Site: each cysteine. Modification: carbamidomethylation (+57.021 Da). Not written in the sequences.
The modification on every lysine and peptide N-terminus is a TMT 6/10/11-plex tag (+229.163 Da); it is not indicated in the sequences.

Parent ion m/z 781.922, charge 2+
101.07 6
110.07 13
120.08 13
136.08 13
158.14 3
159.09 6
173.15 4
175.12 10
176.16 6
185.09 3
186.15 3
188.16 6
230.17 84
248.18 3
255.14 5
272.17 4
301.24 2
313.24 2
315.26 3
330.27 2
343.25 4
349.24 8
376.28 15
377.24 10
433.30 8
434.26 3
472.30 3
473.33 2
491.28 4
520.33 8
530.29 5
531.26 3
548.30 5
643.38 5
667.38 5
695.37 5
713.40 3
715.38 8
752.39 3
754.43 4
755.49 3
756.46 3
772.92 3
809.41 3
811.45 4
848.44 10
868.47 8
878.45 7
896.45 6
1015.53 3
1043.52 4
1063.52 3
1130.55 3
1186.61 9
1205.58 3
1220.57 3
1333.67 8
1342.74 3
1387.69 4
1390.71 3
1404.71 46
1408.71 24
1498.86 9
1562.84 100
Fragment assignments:
y1 +K 376.28
y2 +G 433.30
y3 +S 520.33
y5 +SF 754.43
y6 +G 811.45
y7 +G 868.47
y8 +F 1015.53
y11 +GGG 1186.61
b1 +F 377.24
b2 +G 434.26
b3 +G 491.28
b4 +G 548.30
b5 +F 695.37
b6 +G 752.39
b7 +G 809.41
b8 +S 896.45
b9 +F 1043.52
b10 +S 1130.55
b4-H2O 530.29
a1 349.24
a5 667.38
precursor-H2O++ 772.92
precursor 1562.84
immonium F 120.08
tag ion 230.17
ID: FGGGFGGSFSGK
P(correct): 99%
Modified residues: only the fixed ones | Calculated mass: 1561.8295 Da | Bond coverage: 11 of 11 | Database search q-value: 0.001 | Protein match: Keratin, type II cytoskeletal 4 (KRT4, P19013) | Position in protein: 85-96 | Neutral mass: 1561.829 Da | Residues the ladder does not order: none

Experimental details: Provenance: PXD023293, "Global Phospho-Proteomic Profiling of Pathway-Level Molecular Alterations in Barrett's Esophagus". Species sampled: Homo sapiens. Sample details: material: esophageal biopsy; multiplexed: Barrett's esophagus, paired adjacent normal and non-Barrett's control biopsies. The protease used was trypsin. The peptides were measured on Q Exactive HF-X. Multiply charged fragments may be listed at their singly charged m/z, since the data were charge-deconvoluted.